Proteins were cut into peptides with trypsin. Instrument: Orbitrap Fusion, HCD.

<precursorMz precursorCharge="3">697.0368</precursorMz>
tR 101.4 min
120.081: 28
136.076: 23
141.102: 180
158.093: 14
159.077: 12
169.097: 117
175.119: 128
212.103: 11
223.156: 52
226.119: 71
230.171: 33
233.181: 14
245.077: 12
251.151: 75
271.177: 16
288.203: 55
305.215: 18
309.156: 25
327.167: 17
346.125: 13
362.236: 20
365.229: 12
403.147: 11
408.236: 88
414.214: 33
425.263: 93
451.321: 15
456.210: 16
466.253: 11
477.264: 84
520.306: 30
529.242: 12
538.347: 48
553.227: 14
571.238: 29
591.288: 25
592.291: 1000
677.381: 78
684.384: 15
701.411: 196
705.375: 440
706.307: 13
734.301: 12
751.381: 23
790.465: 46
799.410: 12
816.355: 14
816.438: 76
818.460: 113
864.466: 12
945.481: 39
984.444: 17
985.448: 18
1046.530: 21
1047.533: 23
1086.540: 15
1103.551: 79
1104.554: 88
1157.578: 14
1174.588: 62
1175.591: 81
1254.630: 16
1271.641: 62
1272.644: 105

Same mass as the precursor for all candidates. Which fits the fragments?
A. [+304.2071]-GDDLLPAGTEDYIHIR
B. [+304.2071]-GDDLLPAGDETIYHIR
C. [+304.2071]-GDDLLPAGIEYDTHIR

Choice A, [+304.2071]-GDDLLPAGTEDYIHIR. b and y ions that find a matching peak: 16 for A, 14 for B and 12 for C.

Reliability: very high
Peaks accounted for:
175.12 → y1
288.20 → y2
425.26 → y3
538.35 → y4
701.41 → y5
816.44 → y6
945.48 → y7
1046.53 → y8
1103.55 → y9
1174.59 → y10
1271.64 → y11
362.24 → b1
477.26 → b2
592.29 → b3
705.38 → b4
818.46 → b5
158.09 → y1-NH3
271.18 → y2-NH3
408.24 → y3-NH3
684.38 → y5-NH3
799.41 → y6-NH3
677.38 → a4
790.47 → a5
141.10 → internal PA-CO
159.08 → internal GT
169.10 → internal PA
223.16 → internal IH-CO
226.12 → internal PAG
245.08 → internal ED
251.15 → internal IH
327.17 → internal PAGT
346.13 → internal TED
403.15 → internal GTED
414.21 → internal YIH
456.21 → internal PAGTE
529.24 → internal DYIH
571.24 → internal PAGTED
136.08 → immonium Y
305.22 → intact tag
1047.53 → y8 isotope
1104.55 → y9 isotope
1175.59 → y10 isotope